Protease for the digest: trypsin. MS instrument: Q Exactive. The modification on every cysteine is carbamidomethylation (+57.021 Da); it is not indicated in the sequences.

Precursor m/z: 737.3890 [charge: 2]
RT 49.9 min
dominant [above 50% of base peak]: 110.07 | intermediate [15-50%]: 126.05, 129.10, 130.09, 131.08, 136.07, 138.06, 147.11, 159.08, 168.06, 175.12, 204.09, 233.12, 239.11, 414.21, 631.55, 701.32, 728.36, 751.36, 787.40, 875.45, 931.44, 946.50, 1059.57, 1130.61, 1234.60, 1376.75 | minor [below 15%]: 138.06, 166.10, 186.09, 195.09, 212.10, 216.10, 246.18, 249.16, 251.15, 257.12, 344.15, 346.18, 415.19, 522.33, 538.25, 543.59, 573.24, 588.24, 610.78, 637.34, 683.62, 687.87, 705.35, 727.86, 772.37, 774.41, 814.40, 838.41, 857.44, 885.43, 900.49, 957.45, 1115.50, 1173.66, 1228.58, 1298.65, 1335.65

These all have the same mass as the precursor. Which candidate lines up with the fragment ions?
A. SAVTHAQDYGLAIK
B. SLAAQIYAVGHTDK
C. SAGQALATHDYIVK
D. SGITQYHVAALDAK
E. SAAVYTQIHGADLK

Option C, SAGQALATHDYIVK. b and y ions with a match: 2 for A, 1 for B, 15 for C, 1 for D and 2 for E.

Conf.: 0.99
Ion assignments: 110.07 [imm H] | 129.10 [y1-H2O] | 130.09 [y1-NH3] | 131.08 [a2] | 136.07 [imm Y] | 147.11 [y1] | 159.08 [b2] | 186.09 [internal GQ] | 216.10 [b3] | 239.11 [internal TH] | 246.18 [y2] | 257.12 [internal AGQ] | 344.15 [b4] | 415.19 [b5] | 522.33 [y4] | 637.34 [y5] | 774.41 [y6] | 857.44 [y7-H2O] | 875.45 [y7] | 946.50 [y8] | 1059.57 [y9] | 1115.50 [b11] | 1130.61 [y10] | 1228.58 [b12] | 1298.65 [y12-NH3]